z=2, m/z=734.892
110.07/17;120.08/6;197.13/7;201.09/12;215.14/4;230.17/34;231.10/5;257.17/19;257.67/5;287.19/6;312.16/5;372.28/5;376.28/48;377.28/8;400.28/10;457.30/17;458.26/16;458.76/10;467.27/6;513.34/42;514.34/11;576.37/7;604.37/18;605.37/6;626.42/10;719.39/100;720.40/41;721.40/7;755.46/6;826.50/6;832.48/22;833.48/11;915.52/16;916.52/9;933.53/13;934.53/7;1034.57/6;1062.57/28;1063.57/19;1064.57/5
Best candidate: [TMT6plex]-GGLM[Oxidation]N[Deamidated]LTTM[Oxidation]IR (prob. 0.98)
Monoisotopic mass: 1467.7628 Da
Share of listed intensity explained: 43%
Order not shown by the fragments: G2-L3, M9-R11
Peak labels: b(1) = 287.19; b(3) = 457.30; b(4) = 604.37; b(5) = 719.39; b(6) = 832.48; b(7) = 933.53; b(8) = 1034.57; b(7)-H2O = 915.52; a(4) = 576.37; b(4) iso1 = 605.37; b(5) iso1 = 720.40; b(6) iso1 = 833.48; b(7) iso1 = 934.53

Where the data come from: Biological source: Mus musculus. Sample details: strain: C57BL/6J; material: pancreatic islets. Fragment m/z values are accurate only to about 0.5.